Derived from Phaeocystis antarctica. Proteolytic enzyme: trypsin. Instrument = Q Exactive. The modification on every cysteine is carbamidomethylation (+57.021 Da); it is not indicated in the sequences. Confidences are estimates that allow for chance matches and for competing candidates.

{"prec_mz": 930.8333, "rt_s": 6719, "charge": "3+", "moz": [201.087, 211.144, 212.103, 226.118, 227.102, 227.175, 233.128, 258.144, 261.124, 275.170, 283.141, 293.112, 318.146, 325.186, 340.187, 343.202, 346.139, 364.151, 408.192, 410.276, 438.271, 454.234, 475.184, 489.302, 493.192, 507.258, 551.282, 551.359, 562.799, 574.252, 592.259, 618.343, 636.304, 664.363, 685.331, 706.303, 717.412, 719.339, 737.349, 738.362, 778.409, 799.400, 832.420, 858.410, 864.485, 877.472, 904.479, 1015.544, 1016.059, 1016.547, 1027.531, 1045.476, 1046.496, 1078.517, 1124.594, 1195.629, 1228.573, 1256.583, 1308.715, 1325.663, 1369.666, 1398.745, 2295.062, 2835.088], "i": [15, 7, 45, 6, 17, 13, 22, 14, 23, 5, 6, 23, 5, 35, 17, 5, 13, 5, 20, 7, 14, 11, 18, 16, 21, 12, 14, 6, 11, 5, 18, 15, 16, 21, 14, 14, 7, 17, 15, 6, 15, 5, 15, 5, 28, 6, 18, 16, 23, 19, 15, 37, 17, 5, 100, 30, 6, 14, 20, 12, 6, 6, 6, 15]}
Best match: EAYEVNPELPNLLLAPYFVETIQK
Assignment confidence: 90%
Chemical formula: C131H200N28O39
Monoisotopic mass: 2789.4527 Da
Explained intensity: 74%
Bond coverage: 17 of 23
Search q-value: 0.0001
Source protein: 6-phosphogluconate dehydrogenase, decarboxylating (PANT1444_LOCUS8760, A0A7S0EHA0)
Residues: 401-424
Fragment ions: 275.170 = y2, 489.302 = y4, 618.343 = y5, 717.412 = y6, 864.485 = y7, 1027.531 = y8, 1124.594 = y9, 562.799 = y9++, 1195.629 = y10, 1308.715 = y11, 201.087 = b2, 364.151 = b3, 493.192 = b4, 592.259 = b5, 706.303 = b6, 1045.476 = b9, 1256.583 = b11, 1369.666 = b12, 258.144 = y2-NH3, 346.139 = b3-H2O, 475.184 = b4-H2O, 574.252 = b5-H2O, 1228.573 = a11, 211.144 = internal LP, 212.103 = internal NP, 227.102 = internal PE, 227.175 = internal LL, 233.128 = internal PY-CO, 261.124 = internal PY, 293.112 = internal YE, 325.186 = internal LPN, 340.187 = internal PEL, 408.192 = internal PYF, 438.271 = internal LPNL, 507.258 = internal PYFV, 551.282 = internal PELPN, 636.304 = internal PYFVE, 664.363 = internal PELPNL, 737.349 = internal PYFVET